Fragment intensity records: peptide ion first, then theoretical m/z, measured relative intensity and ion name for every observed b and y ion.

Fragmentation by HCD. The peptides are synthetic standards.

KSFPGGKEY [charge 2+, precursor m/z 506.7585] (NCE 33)
(182.081, 1252) y1
(216.134, 875) b2
(311.124, 194) y2
(325.661, 931) y6^2
(351.700, 59) b7^2
(363.203, 1361) b3
(399.195, 596) y7^2
(416.222, 1000) b8^2
(439.219, 474) y3
(460.255, 118) b4
(496.240, 440) y4
(517.277, 156) b5
(553.262, 906) y5
(574.298, 544) b6
(650.314, 10000) y6
(702.393, 1344) b7
(797.383, 2238) y7
(831.436, 413) b8
(884.415, 1864) y8

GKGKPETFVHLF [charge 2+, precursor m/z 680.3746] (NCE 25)
(186.124, 4968) b2
(243.145, 605) b3
(279.170, 992) y2
(371.240, 4062) b4
(382.211, 216) y6^2
(416.229, 2712) y3
(472.764, 143) b9^2
(495.258, 373) y8^2
(515.298, 820) y4
(541.293, 9805) b10^2
(559.306, 239) y9^2
(587.816, 1002) y10^2
(597.336, 331) b6
(597.835, 10000) b11^2
(651.864, 470) y11^2
(662.366, 610) y5
(698.383, 291) b7
(763.414, 386) y6
(845.452, 454) b8
(892.456, 175) y7
(944.520, 3135) b9
(989.509, 6929) y8
(1081.579, 975) b10
(1117.604, 177) y9
(1174.625, 1019) y10

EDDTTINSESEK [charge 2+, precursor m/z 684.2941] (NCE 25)
(147.113, 431) y1
(245.077, 920) b2
(276.155, 285) y2
(360.104, 690) b3
(363.187, 1221) y3
(403.698, 53) y7^2
(454.222, 141) y8^2
(461.151, 922) b4
(492.230, 652) y4
(504.746, 325) y9^2
(562.199, 587) b5
(562.259, 117) y10^2
(579.262, 2351) y5
(619.773, 49) y11^2
(675.283, 1722) b6
(693.305, 10000) y6
(806.389, 5850) y7
(876.358, 52) b8
(907.437, 4990) y8
(1005.401, 39) b9
(1008.484, 1444) y9
(1092.433, 19) b10
(1123.511, 1760) y10
(1221.475, 42) b11
(1238.538, 233) y11

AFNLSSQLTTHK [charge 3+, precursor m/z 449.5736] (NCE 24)
(147.113, 1367) y1
(219.113, 4292) b2
(243.637, 285) y4^2
(284.172, 958) y2
(300.179, 278) y5^2
(333.156, 1731) b3
(385.219, 1118) y3
(407.725, 1327) y7^2
(446.240, 487) b4
(451.241, 5142) y8^2
(486.267, 2690) y4
(507.783, 3916) y9^2
(564.804, 10000) y10^2
(599.351, 2155) y5
(638.338, 2617) y11^2
(727.410, 1239) y6
(814.442, 2617) y7
(901.474, 5635) y8
(1014.558, 390) y9

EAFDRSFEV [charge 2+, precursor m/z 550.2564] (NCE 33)
(118.086, 5571) y1
(201.087, 2168) b2
(247.129, 407) y2
(619.283, 627) b5
(637.330, 1674) y5
(706.315, 1133) b6
(752.357, 4214) y6
(853.384, 2769) b7
(899.426, 10000) y7
(970.463, 1616) y8
(982.427, 3601) b8

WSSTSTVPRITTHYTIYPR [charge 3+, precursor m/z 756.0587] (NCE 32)
(175.119, 722) y1
(272.172, 401) y2
(274.119, 1606) b2
(361.151, 216) b3
(435.235, 605) y3
(475.248, 265) y7^2
(548.319, 368) y4
(649.367, 2661) y5
(759.415, 3958) y12^2
(808.949, 1947) y13^2
(812.430, 2068) y6
(859.473, 2854) y14^2
(902.989, 4417) y15^2
(916.471, 257) b16^2
(949.489, 289) y7
(953.513, 3774) y16^2
(997.029, 10000) y17^2
(1040.545, 9082) y18^2

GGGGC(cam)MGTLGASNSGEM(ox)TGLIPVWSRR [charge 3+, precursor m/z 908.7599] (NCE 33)
(115.050, 861) b2
(172.072, 1157) b3
(175.119, 2837) y1
(229.093, 2571) b4
(302.669, 325) y4^2
(331.220, 375) y2
(352.204, 448) y5^2
(389.124, 3228) b5
(400.730, 7705) y6^2
(418.252, 361) y3
(457.272, 1041) y7^2
(520.164, 1149) b6
(542.325, 1433) y9^2
(577.186, 356) b7
(592.849, 856) y10^2
(604.331, 533) y4
(666.366, 978) y11^2
(678.233, 489) b8
(759.398, 875) y13^2
(800.453, 1650) y6
(802.914, 890) y14^2
(859.936, 666) y15^2
(903.452, 2676) y16^2
(938.970, 1818) y17^2
(967.481, 10000) y18^2
(1024.023, 5024) y19^2
(1074.547, 2861) y20^2
(1103.058, 9268) y21^2
(1168.578, 4148) y22^2
(1248.593, 553) y23^2

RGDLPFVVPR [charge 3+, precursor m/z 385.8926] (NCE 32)
(136.589, 60) y2^2
(175.119, 1832) y1
(186.124, 46) y3^2
(214.130, 58) b2
(270.150, 183) b5^2
(272.172, 2856) y2
(309.192, 24) y5^2
(329.157, 6768) b3
(357.719, 134) y6^2
(371.240, 2625) y3
(442.241, 10000) b4
(470.309, 5488) y4
(539.294, 144) b5
(617.377, 2888) y5
(686.362, 1829) b6
(714.430, 357) y6
(785.430, 280) b7

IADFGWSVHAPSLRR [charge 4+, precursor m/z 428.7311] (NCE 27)
(175.119, 290) y1
(185.128, 1025) b2
(279.500, 278) y7^3
(300.155, 217) b3
(314.698, 211) y5^2
(341.533, 102) y9^3
(350.217, 635) y6^2
(403.560, 381) y10^3
(418.746, 1338) y7^2
(422.567, 1112) y11^3
(468.280, 985) y8^2
(471.590, 2026) y12^3
(509.932, 731) y13^3
(511.796, 5024) y9^2
(533.611, 546) y14^3
(604.836, 2971) y10^2
(628.389, 393) y5
(633.347, 10000) y11^2
(699.426, 58) y6
(706.881, 2499) y12^2
(764.394, 949) y13^2
(836.485, 98) y7

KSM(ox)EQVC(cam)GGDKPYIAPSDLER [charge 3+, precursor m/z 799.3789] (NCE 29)
(175.119, 2208) y1
(216.134, 482) b2
(358.682, 456) y6^2
(363.170, 380) b3
(417.246, 2394) y3
(580.801, 1730) y10^2
(619.305, 679) y5
(620.271, 636) b5
(644.848, 1268) y11^2
(667.297, 455) b12^2
(716.357, 10000) y6
(719.339, 2279) b6
(730.873, 320) y13^2
(748.829, 310) b13^2
(759.383, 953) y14^2
(787.394, 8984) y7
(805.371, 570) b14^2
(839.399, 1455) y15^2
(840.890, 724) b15^2
(879.370, 1172) b7
(888.933, 806) y16^2
(900.479, 4849) y8
(952.962, 523) y17^2
(990.445, 397) b18^2
(993.413, 446) b9
(1017.483, 570) y18^2
(1063.542, 2249) y9
(1108.440, 2827) b10
(1134.517, 1111) y20^2
(1160.595, 8335) y10
(1236.535, 787) b11

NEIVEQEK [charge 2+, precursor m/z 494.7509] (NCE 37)
(147.113, 8643) y1
(244.093, 8555) b2
(276.155, 5845) y2
(357.177, 3911) b3
(533.257, 4834) y4
(632.325, 10000) y5
(745.409, 3643) y6

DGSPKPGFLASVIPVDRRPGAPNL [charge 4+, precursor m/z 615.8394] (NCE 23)
(132.102, 431) y1
(173.056, 757) b2
(243.121, 41) b5^2
(260.088, 1632) b3
(343.198, 49) y3
(393.693, 429) b8^2
(397.891, 143) y11^3
(435.586, 158) y12^3
(440.759, 584) y8^2
(450.235, 1013) b9^2
(485.235, 95) b5
(485.753, 870) b10^2
(497.619, 78) y14^3
(521.298, 104) y15^3
(529.269, 362) b11^2
(547.807, 53) y10^2
(558.993, 105) y16^3
(578.803, 125) b12^2
(596.333, 5474) y11^2
(639.310, 286) b7
(652.875, 3677) y12^2
(659.374, 306) y19^3
(702.072, 103) y20^3
(702.410, 3093) y13^2
(706.720, 253) b21^3
(734.423, 2610) y21^3
(745.926, 10000) y14^2
(763.434, 605) y22^3
(777.085, 1461) b23^3
(781.444, 8726) y15^2
(782.441, 3694) y23^3
(786.378, 4097) b8
(790.920, 41) b16^2
(837.986, 571) y16^2
(880.511, 99) y8
(899.462, 1578) b9
(970.499, 397) b10
(988.557, 797) y19^2
(1057.531, 138) b11
(1156.600, 160) b12

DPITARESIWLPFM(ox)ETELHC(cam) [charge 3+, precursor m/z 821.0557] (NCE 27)
(179.048, 2803) y1
(213.087, 333) b2
(316.107, 676) y2
(429.191, 544) y3
(435.719, 340) b8^2
(492.261, 396) b9^2
(558.234, 880) y4
(585.301, 2678) b10^2
(590.244, 10000) y9^2
(641.843, 1466) b11^2
(646.786, 1316) y10^2
(763.904, 1880) b13^2
(788.324, 556) y6
(870.432, 553) b8
(935.360, 1111) y7
(983.516, 3823) b9
(1068.498, 739) y17^2
(1082.428, 887) y8
(1169.595, 3525) b10
(1179.481, 6807) y9
(1282.679, 4524) b11

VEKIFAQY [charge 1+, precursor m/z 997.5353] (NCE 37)
(182.081, 1716) y1
(229.118, 5356) b2
(310.140, 1284) y2
(357.213, 3059) b3
(470.297, 10000) b4
(617.366, 1365) b5
(688.403, 598) b6